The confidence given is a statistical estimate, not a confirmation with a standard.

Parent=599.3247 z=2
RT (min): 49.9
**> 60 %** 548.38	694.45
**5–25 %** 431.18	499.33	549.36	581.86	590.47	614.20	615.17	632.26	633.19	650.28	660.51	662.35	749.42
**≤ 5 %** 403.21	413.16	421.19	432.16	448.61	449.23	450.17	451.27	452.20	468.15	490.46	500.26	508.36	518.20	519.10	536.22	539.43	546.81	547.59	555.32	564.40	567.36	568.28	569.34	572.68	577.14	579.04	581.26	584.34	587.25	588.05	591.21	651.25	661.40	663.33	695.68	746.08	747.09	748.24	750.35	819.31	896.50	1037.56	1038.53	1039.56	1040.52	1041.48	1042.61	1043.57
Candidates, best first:
#1 EATFSNPK[+304.2071], 0.99
Modifications: a TMTpro tag on K8; Share of listed intensity explained: 43%; Backbone bonds with an ion: 6 of 7; Protein match: Cold shock domain-containing protein E1 (CSDE1, O75534); Species: Homo sapiens
Explained peaks: 548.38 = y2, 590.47 = precursor-H2O++, 650.28 = b6, 662.35 = y3, 749.42 = y4, 632.26 = b6-H2O, 549.36 = y2 iso1, 499.33 = y6++, 431.18 = b4-H2O, 518.20 = b5-H2O, 451.27 = y1, 536.22 = b5, 449.23 = b4, 651.25 = b6 iso1, 896.50 = y5, 663.33 = y3 iso1, 750.35 = y4 iso1, 519.10 = b5-H2O iso1, 452.20 = y1 iso1

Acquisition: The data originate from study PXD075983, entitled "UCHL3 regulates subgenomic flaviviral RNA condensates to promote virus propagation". Derived from Homo sapiens. Sample details: strain: HEK293; material: streptavidin pulldown of cell lysate; extract: biotinylated proteins (BASU proximity labelling, streptavidin enrichment); mixed conditions: ZIKV sfRNA-BoxB or control RNA motif, Zika virus or mock infection. Digest: trypsin. Which instrument and fragmentation? Q Exactive HF and CID. Fragment tolerance: 0.5 m/z.